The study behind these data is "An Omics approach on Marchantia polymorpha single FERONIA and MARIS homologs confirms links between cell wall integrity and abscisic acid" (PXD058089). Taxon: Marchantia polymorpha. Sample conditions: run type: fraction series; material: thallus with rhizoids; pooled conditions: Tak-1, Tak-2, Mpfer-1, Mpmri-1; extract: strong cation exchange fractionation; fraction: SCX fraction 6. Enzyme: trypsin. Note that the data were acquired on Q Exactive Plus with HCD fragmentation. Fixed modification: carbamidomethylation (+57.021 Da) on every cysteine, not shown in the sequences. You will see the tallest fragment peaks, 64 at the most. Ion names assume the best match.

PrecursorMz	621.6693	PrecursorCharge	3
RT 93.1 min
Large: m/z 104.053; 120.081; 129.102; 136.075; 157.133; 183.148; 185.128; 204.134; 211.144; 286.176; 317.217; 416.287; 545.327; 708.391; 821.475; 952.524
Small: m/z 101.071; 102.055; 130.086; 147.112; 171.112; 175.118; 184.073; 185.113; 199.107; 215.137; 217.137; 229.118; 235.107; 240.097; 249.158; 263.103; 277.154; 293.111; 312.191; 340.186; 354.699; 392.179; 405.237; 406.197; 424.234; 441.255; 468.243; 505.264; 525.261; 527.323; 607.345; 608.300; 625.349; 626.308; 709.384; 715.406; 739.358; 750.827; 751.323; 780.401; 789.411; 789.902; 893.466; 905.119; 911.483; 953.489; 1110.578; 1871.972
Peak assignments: y1 +K (147.112) | y2 +G (204.134) | y3 +I (317.217) | y4 +V (416.287) | y5 +E (545.327) | y6 +Y (708.391) | y6^2 (354.699) | y7 +L (821.475) | y10 +GTM (1110.578) | y14^2 (789.411) | b2 +AL (185.128) | b3 +T (286.176) | b6 +PLE (625.349) | b9 +QGT (911.483) | y1-H2O (129.102) | y1-NH3 (130.086) | y5-H2O (527.323) | y8-NH3^2 (468.243) | y14-H2O^2 (780.401) | b6-H2O (607.345) | b9-H2O (893.466) | a2 (157.133) | int(IG) (171.112) | int(PL-CO) (183.148) | int(TP) (199.107) | int(PL) (211.144) | int(LT) (215.137) | int(EV) (229.118) | int(LY-CO) (249.158) | int(LY) (277.154) | int(YE) (293.111) | int(LTP) (312.191) | int(PLE) (340.186) | int(YEV) (392.179) | int(LYE) (406.197) | int(LYEV) (505.264) | Imm-Q (101.071) | Imm-E (102.055) | Imm-M (104.053) | Imm-Y (136.075)
Potential peptides: {"ALTPLEQGTMLYEVIGK": 0.99}
PTMs: none | Formula: C84H139N19O26S | Bond coverage: 12 of 16 | Residues the ladder does not order: A1-L2, P4-E6, G8-T9